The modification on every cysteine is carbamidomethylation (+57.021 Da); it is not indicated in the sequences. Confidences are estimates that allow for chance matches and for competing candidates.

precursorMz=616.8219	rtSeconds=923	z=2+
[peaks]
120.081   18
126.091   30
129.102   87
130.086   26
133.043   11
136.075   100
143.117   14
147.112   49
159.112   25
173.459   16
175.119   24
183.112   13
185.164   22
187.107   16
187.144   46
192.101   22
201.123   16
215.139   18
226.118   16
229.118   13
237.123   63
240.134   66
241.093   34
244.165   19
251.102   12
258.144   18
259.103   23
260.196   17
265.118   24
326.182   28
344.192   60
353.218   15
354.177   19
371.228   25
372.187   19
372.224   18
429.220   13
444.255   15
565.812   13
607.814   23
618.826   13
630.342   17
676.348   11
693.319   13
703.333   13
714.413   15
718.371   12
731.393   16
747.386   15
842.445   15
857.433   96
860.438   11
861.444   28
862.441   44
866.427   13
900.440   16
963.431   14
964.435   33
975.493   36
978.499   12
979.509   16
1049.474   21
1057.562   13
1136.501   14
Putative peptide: EKLDATADEIK
Certainty: 0.99
Could also be: -
Theoretical neutral mass: 1231.6296 Da
Mass error: -0.3 ppm
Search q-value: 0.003
Residues whose order the peaks leave open: E1-K2, T6-E9
Fragment matches: 147.112 (y1+) | 260.196 (y2+) | 676.348 (y6+) | 747.386 (y7+) | 975.493 (y9+) | 258.144 (b2+) | 371.228 (b3+) | 129.102 (y1-H2O+) | 130.086 (y1-NH3+) | 240.134 (b2-H2O+) | 353.218 (b3-H2O+) | 607.814 (prec-H2O++)

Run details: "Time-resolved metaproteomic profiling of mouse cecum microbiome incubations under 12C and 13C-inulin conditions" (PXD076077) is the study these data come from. enzyme=trypsin. Acquisition details: instrument Orbitrap Fusion, fragmentation HCD.